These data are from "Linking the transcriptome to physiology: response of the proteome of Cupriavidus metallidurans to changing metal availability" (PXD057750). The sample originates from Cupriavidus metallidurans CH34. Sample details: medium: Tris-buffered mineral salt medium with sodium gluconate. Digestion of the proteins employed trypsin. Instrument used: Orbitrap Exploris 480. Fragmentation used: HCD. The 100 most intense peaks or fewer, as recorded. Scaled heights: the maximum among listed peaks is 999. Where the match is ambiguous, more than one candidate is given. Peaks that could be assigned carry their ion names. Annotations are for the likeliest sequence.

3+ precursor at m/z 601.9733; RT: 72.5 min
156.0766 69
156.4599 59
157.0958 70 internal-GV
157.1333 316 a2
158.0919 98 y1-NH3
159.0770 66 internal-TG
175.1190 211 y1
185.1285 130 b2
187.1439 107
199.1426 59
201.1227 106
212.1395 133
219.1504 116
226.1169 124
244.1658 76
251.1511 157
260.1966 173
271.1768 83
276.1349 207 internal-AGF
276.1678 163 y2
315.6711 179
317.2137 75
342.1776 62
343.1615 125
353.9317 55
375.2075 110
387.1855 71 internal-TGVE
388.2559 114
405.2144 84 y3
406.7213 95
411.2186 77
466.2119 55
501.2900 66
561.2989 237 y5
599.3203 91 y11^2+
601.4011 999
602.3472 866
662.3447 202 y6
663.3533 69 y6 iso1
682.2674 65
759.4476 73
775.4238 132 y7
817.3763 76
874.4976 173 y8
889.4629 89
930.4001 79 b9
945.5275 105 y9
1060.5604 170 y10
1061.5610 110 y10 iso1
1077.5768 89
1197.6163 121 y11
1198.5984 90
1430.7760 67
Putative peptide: IAGFAM[+15.9949]HDAVLTGVETR, probability 99%
Molecular formula: C78H126N22O25S | Matched intensity: 38%